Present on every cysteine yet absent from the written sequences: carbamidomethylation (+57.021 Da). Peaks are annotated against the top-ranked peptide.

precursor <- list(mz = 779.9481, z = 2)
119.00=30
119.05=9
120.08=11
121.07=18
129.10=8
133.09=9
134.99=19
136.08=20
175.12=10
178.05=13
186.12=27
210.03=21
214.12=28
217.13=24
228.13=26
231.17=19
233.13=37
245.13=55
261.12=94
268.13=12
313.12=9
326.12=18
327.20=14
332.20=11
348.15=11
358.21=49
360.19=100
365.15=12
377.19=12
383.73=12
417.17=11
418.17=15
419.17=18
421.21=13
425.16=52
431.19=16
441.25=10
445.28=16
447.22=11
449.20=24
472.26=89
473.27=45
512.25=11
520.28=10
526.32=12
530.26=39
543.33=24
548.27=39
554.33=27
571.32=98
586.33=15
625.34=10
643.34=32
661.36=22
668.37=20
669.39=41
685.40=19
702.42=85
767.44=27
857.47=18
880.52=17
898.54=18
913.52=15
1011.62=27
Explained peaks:
m/z 120.08: imm(F)
m/z 136.08: imm(Y)
m/z 231.17: y2
m/z 268.13: b3-H2O
m/z 327.20: y3-H2O
m/z 348.15: int SPY
m/z 358.21: int PFL
m/z 360.19: int PYV
m/z 421.21: a4
m/z 431.19: b4-H2O
m/z 441.25: int PVPF
m/z 447.22: int SPYV
m/z 449.20: b4
m/z 472.26: int PFLN
m/z 473.27: int PYVL
m/z 520.28: a5
m/z 530.26: b5-H2O
m/z 548.27: b5
m/z 571.32: int PFLNV
m/z 643.34: b6-H2O
m/z 661.36: b6
m/z 669.39: int PYVLPV
m/z 685.40: y6-NH3
m/z 702.42: y6
m/z 857.47: b8
m/z 898.54: y8
m/z 1011.62: y9
Candidate sequences:
- TSPYVLPVPFLNVL [fairly high, 90%]
Chemical formula: C77H119N15O19; Peptide ends: one end was not made by the enzyme; Stretches of unproven order: T1-Y4, P7-V8, P9-N12, V13-L14

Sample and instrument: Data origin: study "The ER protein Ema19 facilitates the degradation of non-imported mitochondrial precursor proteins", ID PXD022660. Species listed for the study: Chlamydomonas reinhardtii and Saccharomyces cerevisiae. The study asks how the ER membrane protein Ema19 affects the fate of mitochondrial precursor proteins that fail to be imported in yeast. Conditions of this sample: material: cell lysate; medium: full medium with 2% glucose; extract: GFP-Trap co-immunoprecipitation, on-bead tryptic digest. The proteins were cleaved with trypsin. Instrument of acquisition: Q Exactive HF. Multiply charged fragments may be listed at their singly charged m/z, since the data were charge-deconvoluted.